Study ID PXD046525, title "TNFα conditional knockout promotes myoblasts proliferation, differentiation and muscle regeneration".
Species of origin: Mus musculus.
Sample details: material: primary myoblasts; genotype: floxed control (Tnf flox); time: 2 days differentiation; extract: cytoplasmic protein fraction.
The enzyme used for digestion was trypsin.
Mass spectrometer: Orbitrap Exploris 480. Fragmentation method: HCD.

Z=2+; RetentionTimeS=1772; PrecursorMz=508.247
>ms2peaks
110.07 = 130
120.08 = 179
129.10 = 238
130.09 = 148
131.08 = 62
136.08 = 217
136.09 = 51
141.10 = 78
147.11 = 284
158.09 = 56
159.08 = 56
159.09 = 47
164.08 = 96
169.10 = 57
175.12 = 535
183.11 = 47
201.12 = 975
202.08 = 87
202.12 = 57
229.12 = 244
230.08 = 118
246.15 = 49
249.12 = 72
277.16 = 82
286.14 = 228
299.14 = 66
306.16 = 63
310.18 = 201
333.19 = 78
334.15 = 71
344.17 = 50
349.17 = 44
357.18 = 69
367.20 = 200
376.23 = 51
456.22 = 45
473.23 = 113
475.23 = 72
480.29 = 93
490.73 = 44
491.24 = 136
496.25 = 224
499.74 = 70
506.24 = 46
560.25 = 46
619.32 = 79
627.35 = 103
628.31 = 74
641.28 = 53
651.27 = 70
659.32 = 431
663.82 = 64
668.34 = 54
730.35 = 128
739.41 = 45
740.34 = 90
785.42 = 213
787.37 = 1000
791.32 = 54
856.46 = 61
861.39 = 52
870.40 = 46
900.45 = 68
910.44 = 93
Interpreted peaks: 175.12 y1 +R; 246.15 y2 +A; 333.19 y3 +S; 496.25 y4 +Y; 659.32 y5 +Y; 730.35 y6 +A; 787.37 y7 +G; 900.45 y8 +L; 229.12 b2 +DL; 286.14 b3 +G; 357.18 b4 +A; 158.09 y1-NH3; 201.12 a2; 499.74 precursor-NH3++; 131.08 SA-CO internal; 159.08 SA internal; 136.08 Imm-Y
Putative peptide: DLGAYYSAR
Posterior probability: 0.99
Modified residues: none
Formula: C45H66N12O15
Monoisotopic mass: 1014.4771 Da
Explained intensity: 51%
Cleavages seen: 8 of 8
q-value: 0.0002
Organism: Mus musculus
Observed mass: 1014.479 Da
Termini: one end was not made by the enzyme
Residues the ladder does not order: none